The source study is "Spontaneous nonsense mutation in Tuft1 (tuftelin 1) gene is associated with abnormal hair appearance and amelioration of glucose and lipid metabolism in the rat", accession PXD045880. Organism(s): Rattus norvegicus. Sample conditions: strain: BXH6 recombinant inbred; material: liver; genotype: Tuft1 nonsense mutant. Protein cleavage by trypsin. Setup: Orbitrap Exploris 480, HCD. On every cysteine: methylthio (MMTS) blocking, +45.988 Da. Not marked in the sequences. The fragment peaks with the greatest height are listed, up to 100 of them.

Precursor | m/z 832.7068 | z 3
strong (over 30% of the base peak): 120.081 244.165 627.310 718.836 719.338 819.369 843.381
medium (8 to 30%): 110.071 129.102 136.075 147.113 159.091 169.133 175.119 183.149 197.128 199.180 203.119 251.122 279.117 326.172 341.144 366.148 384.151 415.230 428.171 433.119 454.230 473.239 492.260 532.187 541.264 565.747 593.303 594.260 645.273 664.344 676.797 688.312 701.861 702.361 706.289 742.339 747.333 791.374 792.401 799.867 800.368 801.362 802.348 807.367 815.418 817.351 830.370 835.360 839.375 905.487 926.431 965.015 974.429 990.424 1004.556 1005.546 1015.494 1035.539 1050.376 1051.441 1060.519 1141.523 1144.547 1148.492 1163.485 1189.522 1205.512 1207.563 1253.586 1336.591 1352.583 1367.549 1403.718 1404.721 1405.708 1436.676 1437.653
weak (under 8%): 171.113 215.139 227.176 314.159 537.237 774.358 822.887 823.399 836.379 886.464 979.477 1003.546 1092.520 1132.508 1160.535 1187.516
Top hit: FMSPDQLPVEFGGTM(+15.99)TDPDGNPK
Probability correct: 0.99
PTMs: oxidation on M15
Molecular formula: C108H162N26O38S2
Monoisotopic mass: 2495.0985 Da
Share of listed intensity explained: 45%
Observed mass: 2495.099 Da
Order taken from the database: F1-M2, P4-Q6, P8-V9, G13-T14, P18-D19, G20-N21
Fragment matches:
120.08	F immonium
129.10	y_1-H2O
147.11	y_1
244.17	y_2
251.12	a_2
279.12	b_2
314.16	y_6²⁺
326.17	internal PVE
341.14	internal PDQ
366.15	b_3
384.15	internal PDGN
415.23	y_4
454.23	internal PDQL
473.24	internal PVEF
537.24	y_10-H2O²⁺
565.75	y_11-H2O²⁺
594.26	y_12-H2O²⁺
627.31	y_6
676.80	y_13²⁺
706.29	b_6
742.34	y_7
791.37	a_7
801.36	b_7-H2O
802.35	b_7-NH3
819.37	b_7
830.37	y_16-H2O²⁺
839.38	y_16²⁺
843.38	y_8
990.42	y_9
1015.49	b_9
1144.55	b_10
1148.49	y_11
1205.51	y_12
1352.58	y_13